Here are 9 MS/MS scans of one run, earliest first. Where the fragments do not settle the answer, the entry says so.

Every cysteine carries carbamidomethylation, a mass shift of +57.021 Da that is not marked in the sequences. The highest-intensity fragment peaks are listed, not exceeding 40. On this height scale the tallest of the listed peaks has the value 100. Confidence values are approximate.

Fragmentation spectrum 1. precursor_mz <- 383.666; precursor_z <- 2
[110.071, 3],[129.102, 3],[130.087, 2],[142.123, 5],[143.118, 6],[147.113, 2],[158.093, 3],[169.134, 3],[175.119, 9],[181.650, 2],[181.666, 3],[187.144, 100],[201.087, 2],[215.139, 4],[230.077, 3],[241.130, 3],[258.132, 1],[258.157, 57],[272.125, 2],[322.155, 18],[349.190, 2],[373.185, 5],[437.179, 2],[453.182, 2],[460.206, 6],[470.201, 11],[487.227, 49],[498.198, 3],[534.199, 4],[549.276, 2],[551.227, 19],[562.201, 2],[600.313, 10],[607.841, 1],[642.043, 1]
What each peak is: 147.113 -> y1, 349.190 -> y3, 549.276 -> y5, 129.102 -> y1-H2O, 130.087 -> y1-NH3
Top candidate: GCAEAMK (high)

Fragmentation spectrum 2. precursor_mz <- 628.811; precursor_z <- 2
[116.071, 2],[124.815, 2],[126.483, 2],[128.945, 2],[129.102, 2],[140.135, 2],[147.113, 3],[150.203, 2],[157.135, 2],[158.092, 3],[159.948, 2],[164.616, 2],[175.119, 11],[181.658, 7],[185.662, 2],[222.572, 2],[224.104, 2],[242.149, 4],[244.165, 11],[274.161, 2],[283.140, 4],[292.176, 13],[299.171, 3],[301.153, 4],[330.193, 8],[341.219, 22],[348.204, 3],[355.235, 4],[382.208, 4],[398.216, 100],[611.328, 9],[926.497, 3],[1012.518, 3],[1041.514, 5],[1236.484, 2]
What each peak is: 147.113 -> y1, 244.165 -> y2, 341.219 -> y3, 926.497 -> y10, 1041.514 -> y11, 129.102 -> y1-H2O, 398.216 -> y8-NH3²⁺
Top candidate: GSADGGSAEALPPK (high)

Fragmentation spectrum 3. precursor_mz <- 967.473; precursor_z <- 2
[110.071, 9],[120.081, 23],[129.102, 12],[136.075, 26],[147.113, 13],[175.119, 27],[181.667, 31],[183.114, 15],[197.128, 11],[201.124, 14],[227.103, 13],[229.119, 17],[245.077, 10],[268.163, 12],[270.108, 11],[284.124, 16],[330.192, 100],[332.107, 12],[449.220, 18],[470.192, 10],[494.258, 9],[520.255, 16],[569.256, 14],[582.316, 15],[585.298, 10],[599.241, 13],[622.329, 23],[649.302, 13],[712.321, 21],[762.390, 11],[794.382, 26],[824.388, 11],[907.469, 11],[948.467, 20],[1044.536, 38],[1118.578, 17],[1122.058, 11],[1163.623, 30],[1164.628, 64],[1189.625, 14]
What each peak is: 147.113 -> y1, 449.220 -> y4, 520.255 -> y5, 649.302 -> y6, 762.390 -> y7, 948.467 -> y8, 1118.578 -> y10, 1189.625 -> y11, 229.119 -> b2, 129.102 -> y1-H2O, 1044.536 -> y9-NH3, 201.124 -> a2
Top candidate: IDESQTAAGLWLEACAAK (very high)

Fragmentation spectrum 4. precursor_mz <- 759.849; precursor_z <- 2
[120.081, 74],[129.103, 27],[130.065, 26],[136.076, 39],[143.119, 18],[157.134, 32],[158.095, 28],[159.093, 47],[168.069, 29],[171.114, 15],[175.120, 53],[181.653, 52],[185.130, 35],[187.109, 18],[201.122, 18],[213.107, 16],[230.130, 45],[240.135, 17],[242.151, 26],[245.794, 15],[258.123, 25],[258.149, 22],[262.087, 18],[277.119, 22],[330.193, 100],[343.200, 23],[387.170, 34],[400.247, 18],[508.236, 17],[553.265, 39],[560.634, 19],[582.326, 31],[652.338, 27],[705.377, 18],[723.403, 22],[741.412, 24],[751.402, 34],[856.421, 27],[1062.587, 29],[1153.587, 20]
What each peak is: 553.265 -> y4, 652.338 -> y5, 856.421 -> y7, 258.123 -> b2, 387.170 -> b3, 129.103 -> y1-H2O, 258.149 -> y2-NH3, 230.130 -> a2, 120.081 -> imm(F), 136.076 -> imm(Y), 159.093 -> imm(W)
Top candidate: WAEFEGFVYDQK (high)

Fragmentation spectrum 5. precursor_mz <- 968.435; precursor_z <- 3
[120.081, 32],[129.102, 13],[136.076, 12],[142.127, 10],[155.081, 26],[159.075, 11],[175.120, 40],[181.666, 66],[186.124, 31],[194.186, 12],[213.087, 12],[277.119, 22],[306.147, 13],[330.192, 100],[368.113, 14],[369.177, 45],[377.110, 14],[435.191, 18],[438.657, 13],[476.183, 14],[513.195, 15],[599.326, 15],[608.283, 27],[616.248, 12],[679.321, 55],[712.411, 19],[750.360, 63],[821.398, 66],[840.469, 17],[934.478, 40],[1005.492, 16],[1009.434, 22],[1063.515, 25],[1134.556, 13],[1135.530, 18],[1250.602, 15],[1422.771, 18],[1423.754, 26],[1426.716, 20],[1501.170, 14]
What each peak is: 175.120 -> y1, 608.283 -> y5, 679.321 -> y6, 750.360 -> y7, 821.398 -> y8, 934.478 -> y9, 1063.515 -> y10, 1134.556 -> y11, 159.075 -> b2, 306.147 -> b3, 435.191 -> b4, 1009.434 -> b9, 277.119 -> internal FE, 476.183 -> internal EVSC, 120.081 -> imm(F)
Top candidate: SAFEVSCEVMVATGADDAELAAACTATR (high)

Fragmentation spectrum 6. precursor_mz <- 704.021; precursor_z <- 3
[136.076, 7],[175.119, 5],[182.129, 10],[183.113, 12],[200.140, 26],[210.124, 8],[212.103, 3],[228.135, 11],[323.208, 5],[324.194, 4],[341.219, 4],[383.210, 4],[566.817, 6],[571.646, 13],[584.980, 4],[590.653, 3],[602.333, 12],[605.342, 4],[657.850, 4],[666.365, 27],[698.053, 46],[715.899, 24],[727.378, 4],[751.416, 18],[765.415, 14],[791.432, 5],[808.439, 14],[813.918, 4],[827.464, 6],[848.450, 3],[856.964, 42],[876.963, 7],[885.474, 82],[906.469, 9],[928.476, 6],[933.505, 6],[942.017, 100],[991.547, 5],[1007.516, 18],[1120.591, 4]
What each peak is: 175.119 -> y1, 827.464 -> y7
Top candidate: AMILDGAVDPNADPIEAELR (low)

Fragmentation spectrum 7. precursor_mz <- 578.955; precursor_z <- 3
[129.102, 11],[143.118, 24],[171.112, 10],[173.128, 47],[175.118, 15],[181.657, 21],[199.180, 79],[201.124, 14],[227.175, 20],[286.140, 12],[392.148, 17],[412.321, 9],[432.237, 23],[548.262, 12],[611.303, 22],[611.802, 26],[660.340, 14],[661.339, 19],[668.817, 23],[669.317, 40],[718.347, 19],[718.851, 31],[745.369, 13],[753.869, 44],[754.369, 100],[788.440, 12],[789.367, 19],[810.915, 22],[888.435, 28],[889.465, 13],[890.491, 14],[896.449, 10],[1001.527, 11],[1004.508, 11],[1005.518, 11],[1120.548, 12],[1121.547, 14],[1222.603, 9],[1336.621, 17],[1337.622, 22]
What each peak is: 175.118 -> y1, 789.367 -> y6, 888.435 -> y7, 1001.527 -> y8, 718.347 -> y12²⁺, 201.124 -> b2, 173.128 -> a2, 718.851 -> y12²⁺ iso1
Top candidate: TVVSTDMLVQDSHFR (high)

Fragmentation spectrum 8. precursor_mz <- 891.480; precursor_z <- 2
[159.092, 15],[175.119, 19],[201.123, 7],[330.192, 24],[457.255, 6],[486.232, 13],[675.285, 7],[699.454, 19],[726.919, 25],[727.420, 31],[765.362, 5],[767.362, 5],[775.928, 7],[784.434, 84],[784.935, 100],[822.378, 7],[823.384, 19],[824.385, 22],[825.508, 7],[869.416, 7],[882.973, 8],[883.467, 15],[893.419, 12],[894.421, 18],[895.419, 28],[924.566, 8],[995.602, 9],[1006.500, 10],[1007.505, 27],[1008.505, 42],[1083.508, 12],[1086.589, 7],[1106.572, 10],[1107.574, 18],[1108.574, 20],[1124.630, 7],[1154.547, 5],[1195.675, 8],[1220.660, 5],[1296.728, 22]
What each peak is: 175.119 -> y1, 699.454 -> y7, 1086.589 -> y11, 1296.728 -> y13, 726.919 -> y14²⁺, 784.434 -> y15²⁺, 486.232 -> b4, 1083.508 -> b10, 1154.547 -> b11, 775.928 -> y15-NH3²⁺, 882.973 -> prec-NH3²⁺, 727.420 -> y14²⁺ iso1, 784.935 -> y15²⁺ iso1
Top candidate: VDDRPINSADALVAAVR (high)
Another precursor seems to contribute: SGWDDLVLAGGVESMSR [z=2] - 765.362 -> y7, 822.378 -> y8, 893.419 -> y9, 1006.500 -> y10

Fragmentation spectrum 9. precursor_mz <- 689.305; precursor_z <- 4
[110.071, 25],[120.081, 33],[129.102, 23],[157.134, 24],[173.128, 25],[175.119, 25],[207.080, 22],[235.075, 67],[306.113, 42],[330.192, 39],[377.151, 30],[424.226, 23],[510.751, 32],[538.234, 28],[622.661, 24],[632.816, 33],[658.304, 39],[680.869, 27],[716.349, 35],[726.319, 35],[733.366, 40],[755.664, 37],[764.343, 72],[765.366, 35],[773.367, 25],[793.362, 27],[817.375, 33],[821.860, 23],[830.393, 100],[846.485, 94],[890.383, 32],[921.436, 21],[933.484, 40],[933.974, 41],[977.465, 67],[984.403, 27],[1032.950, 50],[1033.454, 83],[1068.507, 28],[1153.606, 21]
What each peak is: 175.119 -> y1, 716.349 -> y7, 773.367 -> y8, 830.393 -> y9, 977.465 -> y10, 658.304 -> y14²⁺, 764.343 -> y16²⁺, 821.860 -> y17²⁺, 890.383 -> y18²⁺, 1032.950 -> y21²⁺, 755.664 -> y23³⁺, 793.362 -> y24³⁺, 235.075 -> b2, 306.113 -> b3, 377.151 -> b4, 207.080 -> a2, 110.071 -> imm(H), 120.081 -> imm(F), 1033.454 -> y21²⁺ iso1
Top candidate: M[Oxidation]SAAIAEPTSHDPDSGGHFGGPSGWGGR (very high)

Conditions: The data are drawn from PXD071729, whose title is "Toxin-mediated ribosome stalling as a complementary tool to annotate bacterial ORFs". The material is from Mycobacterium tuberculosis H37Rv. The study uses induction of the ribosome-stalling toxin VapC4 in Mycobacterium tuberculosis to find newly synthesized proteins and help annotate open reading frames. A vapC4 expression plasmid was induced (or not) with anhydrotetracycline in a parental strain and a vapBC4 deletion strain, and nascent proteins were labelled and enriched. Peptides were generated by digestion with trypsin. Data were collected on Orbitrap Eclipse.